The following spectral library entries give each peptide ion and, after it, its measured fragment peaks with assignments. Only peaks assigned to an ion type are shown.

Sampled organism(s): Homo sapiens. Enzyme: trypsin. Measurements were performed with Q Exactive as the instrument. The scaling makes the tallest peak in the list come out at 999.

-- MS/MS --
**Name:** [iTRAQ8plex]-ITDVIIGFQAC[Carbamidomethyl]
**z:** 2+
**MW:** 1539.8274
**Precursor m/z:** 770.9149
101.071, 270 imm Q
133.043, 172 imm C(cam)
179.048, 999 y(1)+
250.086, 399 y(2)+
305.210, 97 whole tag
360.130, 68 y(3)-H2O+
361.116, 73 y(3)-NH3+
418.294, 468 b(1)+
634.367, 956 b(3)+
705.443, 66 a(4)+
733.436, 869 b(4)+
846.520, 654 b(5)+
959.604, 59 b(6)+
1016.620, 184 b(7)+
Estimated confidence: 0.99

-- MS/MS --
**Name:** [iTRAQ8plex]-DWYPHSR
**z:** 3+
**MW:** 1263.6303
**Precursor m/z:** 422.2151
110.071, 488 imm H
136.076, 999 imm Y
159.092, 389 imm W
175.119, 211 y(1)+
200.108, 99 y(3)++
207.124, 56 internal PH-CO
225.097, 43 internal HS
235.118, 283 internal PH
248.635, 68 y(4)++
262.150, 115 y(2)+
382.181, 59 y(3)-NH3+
399.210, 167 y(3)+
420.235, 888 b(1)+
478.250, 38 y(4)-H2O+
479.235, 74 y(4)-NH3+
496.262, 582 y(4)+
578.319, 143 a(2)+
606.316, 111 b(2)+
Estimated confidence: 0.99